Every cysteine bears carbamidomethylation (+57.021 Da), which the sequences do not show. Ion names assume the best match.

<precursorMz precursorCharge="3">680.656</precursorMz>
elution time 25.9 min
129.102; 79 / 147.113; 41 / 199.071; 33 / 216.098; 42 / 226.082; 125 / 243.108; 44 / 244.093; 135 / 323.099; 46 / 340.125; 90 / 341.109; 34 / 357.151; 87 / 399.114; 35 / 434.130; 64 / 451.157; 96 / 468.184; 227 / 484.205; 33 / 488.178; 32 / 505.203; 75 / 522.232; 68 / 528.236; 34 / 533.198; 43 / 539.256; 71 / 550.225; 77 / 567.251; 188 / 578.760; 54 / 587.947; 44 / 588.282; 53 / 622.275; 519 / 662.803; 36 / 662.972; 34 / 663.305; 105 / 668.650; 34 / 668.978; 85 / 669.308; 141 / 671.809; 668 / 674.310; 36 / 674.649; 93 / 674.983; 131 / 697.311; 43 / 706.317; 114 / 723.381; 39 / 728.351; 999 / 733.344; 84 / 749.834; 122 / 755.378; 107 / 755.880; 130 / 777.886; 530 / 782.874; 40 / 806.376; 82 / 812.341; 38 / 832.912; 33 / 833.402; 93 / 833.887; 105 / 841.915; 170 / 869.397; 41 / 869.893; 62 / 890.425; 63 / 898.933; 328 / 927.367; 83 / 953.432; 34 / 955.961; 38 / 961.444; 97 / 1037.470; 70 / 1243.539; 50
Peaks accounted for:
y1	147.113
y6	697.311
y7	812.341
y8	927.367
y9++	528.236
y10++	578.760
y11	1243.539
y11++	622.275
y12++	671.809
y13++	728.351
y14++	777.886
y15++	841.915
y16++	898.933
y17++	955.961
b2	244.093
y1-H2O	129.102
y12-H2O++	662.803
y15-H2O++	832.912
y15-NH3++	833.402
y16-NH3++	890.425
b2-H2O	226.082
b3-H2O	340.125
b3-NH3	341.109
b4-H2O	468.184
b5-H2O	567.251
a2	216.098
parent-H2O+++	674.649
parent-NH3+++	674.983
int(NQ)	243.108
int(NNQ)	357.151
Peptide candidates:
1. ENNQVIVSTKDDNSFSDK | confident, 99%
Monoisotopic mass: 2038.9443 Da | Share of listed intensity explained: 69% | Observed mass: 2038.946 Da | Order not fixed by the main ion series: N13-D17

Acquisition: Recorded for this sample: run type: standard. Fragmented by HCD. Source: synthetic peptides.